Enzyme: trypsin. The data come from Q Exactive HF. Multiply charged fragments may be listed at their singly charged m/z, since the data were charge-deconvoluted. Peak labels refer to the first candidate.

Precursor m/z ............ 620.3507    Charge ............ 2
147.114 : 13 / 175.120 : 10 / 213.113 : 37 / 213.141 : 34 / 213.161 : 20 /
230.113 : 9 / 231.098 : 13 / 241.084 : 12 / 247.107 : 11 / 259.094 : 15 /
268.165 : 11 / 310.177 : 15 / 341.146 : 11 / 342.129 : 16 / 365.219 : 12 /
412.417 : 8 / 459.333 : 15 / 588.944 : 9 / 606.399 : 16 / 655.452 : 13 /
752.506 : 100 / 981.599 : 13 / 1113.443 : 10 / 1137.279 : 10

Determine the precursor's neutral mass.
1238.687 Da = 2 × (m/z − 1.00728).

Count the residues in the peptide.
Length: 11 residues.

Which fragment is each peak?
147.114 is y1 | 230.113 is int TQ | 231.098 is a2 | 241.084 is b2-H2O | 259.094 is b2 | 268.165 is int PVA | 342.129 is b3-H2O | 365.219 is int PPVA | 459.333 is y4 | 606.399 is int PPVALK | 655.452 is y6 | 752.506 is y7

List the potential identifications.
EETQPPVALKK
Assignment confidence: 0.99
Other candidates: n/a